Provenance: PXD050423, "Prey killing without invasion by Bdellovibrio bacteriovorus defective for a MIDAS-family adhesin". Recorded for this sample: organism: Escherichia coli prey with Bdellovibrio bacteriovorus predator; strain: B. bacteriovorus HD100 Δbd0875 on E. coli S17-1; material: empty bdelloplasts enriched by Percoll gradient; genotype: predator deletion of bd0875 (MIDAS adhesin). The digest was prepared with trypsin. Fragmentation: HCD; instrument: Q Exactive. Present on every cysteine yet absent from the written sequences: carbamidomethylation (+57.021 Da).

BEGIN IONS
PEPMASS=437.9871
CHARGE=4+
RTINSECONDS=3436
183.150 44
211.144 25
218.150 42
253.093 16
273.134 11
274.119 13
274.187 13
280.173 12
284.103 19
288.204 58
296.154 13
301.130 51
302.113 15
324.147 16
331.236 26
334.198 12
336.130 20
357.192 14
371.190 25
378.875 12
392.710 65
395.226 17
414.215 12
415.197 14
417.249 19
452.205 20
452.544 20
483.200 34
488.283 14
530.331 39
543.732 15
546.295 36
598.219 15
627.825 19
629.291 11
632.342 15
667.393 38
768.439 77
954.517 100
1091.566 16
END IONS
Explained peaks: 288.204 [y2 +LR] | 417.249 [y3 +E] | 530.331 [y4 +L] | 667.393 [y5 +H] | 334.198 [y5^2+] | 768.439 [y6 +T] | 954.517 [y7 +W] | 1091.566 [y8 +H] | 546.295 [y8^2+] | 627.825 [y9^2+ +Y] | 414.215 [int LYH]
Top hit: IGNPLYHWTHLELR
Conf.: 0.99
Modifications: none | Molecular formula: C82H121N23O20 | Precursor error: +2.0 ppm | Share of listed intensity explained: 41% | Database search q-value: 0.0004 | Neutral mass: 1747.919 Da | Specificity: one end was not made by the enzyme